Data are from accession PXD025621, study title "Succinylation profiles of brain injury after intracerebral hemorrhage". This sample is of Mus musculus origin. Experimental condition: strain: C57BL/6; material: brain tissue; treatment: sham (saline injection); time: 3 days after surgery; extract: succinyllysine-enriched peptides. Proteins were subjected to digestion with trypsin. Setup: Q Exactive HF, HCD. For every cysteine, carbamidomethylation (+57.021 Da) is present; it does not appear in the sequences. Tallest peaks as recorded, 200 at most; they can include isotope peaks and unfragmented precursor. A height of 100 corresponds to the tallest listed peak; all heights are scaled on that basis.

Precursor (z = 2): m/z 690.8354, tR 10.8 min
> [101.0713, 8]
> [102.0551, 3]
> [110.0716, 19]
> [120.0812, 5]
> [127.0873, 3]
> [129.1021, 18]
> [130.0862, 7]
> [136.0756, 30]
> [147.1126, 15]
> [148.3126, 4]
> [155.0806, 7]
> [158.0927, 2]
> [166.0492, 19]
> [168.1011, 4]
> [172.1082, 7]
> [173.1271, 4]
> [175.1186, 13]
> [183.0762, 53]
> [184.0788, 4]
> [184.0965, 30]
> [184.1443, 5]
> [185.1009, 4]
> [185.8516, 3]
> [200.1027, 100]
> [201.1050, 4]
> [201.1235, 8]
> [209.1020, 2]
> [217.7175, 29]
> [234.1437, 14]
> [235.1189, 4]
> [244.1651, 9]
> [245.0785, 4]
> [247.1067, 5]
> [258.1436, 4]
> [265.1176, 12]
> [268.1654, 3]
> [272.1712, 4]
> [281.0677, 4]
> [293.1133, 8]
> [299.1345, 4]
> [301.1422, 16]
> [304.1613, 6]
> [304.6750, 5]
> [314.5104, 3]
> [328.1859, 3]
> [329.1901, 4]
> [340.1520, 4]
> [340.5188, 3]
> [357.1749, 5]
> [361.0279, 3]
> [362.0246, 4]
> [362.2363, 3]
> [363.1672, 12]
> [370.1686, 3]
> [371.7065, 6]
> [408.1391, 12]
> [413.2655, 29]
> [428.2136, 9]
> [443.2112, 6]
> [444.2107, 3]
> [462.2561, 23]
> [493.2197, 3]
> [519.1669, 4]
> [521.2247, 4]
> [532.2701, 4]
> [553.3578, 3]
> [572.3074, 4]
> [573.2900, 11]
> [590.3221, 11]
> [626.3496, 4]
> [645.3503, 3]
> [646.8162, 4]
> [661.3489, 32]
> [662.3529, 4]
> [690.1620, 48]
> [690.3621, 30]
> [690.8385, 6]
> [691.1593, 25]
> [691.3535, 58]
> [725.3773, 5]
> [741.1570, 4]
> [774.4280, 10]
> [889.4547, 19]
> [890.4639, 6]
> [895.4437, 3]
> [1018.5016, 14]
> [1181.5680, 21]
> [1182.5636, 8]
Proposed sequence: AQYEDIAQK[+100.0160]SK
Assignment confidence: 99%
Alternatives: none
Molecular formula: C59H93N15O23
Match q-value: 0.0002
Measured neutral mass: 1379.656 Da
Order not shown by the fragments: A1-Q2
Marked peaks: 200.1027: b2 | 183.0762: b2-NH3 | 661.3489: y5 | 136.0756: immonium Y | 462.2561: y3 | 1181.5680: y9 | 889.4547: y7 | 129.1021: y1-H2O | 147.1126: y1 | 234.1437: y2 | 1018.5016: y8 | 408.1391: internal YED | 363.1672: b3 | 265.1176: internal YE-CO | 590.3221: y4 | 573.2900: y4-NH3 | 774.4280: y6 | 428.2136: internal AQK[+100.0160] | 101.0713: immonium Q | 1182.5636: y9 isotope | 293.1133: internal YE | 130.0862: y1-NH3 | 172.1082: a2 | 890.4639: y7 isotope | 690.8385: parent++ | 357.1749: internal QK[+100.0160] | 662.3529: y5 isotope | 201.1050: b2 isotope | 184.0788: b2-NH3 isotope | 572.3074: y4-H2O | 245.0785: internal ED | 521.2247: internal YEDI | 102.0551: immonium E | 444.2107: internal QK[+100.0160]S